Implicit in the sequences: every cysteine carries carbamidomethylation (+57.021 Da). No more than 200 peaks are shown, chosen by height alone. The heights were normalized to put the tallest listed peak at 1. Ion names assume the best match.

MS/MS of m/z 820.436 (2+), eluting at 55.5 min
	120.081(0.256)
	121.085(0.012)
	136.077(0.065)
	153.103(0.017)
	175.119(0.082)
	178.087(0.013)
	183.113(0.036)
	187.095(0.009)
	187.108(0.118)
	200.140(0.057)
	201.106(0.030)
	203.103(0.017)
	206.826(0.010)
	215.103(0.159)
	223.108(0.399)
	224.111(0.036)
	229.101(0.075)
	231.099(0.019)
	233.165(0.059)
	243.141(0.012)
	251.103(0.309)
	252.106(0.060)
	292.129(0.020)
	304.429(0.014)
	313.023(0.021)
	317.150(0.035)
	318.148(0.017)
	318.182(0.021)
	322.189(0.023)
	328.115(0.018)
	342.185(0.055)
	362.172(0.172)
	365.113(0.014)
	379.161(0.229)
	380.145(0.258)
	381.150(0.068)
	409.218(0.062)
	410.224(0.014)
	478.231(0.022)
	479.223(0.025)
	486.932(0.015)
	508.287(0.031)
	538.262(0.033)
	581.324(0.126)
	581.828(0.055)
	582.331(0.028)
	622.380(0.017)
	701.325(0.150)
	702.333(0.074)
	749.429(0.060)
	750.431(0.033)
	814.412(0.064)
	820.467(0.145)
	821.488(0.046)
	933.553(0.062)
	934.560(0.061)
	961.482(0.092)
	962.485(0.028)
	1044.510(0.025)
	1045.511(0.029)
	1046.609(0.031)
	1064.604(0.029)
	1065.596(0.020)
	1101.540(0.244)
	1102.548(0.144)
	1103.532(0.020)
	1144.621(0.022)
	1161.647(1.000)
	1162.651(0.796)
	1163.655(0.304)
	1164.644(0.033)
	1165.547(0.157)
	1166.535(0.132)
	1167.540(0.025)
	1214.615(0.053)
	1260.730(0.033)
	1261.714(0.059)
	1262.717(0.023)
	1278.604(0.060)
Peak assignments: 120.08 -> imm(F) | 121.09 -> imm(F) iso1 | 136.08 -> imm(Y) | 175.12 -> y1 | 187.11 -> int. SV | 201.11 -> int. PM-CO | 223.11 -> a2 | 224.11 -> a2 iso1 | 229.10 -> int. PM | 251.10 -> b2 | 252.11 -> b2 iso1 | 292.13 -> int. YQ | 322.19 -> y2 | 342.19 -> int. PML | 379.16 -> b3 | 478.23 -> b4 | 508.29 -> y4 | 581.32 -> y10^2+ | 581.83 -> y10^2+ iso1 | 582.33 -> y10^2+ iso2 | 749.43 -> y6 | 750.43 -> y6 iso1 | 933.55 -> y8 | 934.56 -> y8 iso1 | 1064.60 -> y9 | 1144.62 -> y10-NH3 | 1161.65 -> y10 | 1162.65 -> y10 iso1 | 1163.66 -> y10 iso2 | 1260.73 -> y11
Candidates:
1. SYQVPMLAQLSVFR as its M+1 isotope (0.90)
Formula: C75H119N19O20S; Monoisotopic mass: 1637.8599 Da; Source protein: Glia-derived nexin (SERPINE2, P07093); Organism: Homo sapiens

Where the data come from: Species sampled: Homo sapiens. The protease here was trypsin. Fragmentation | HCD.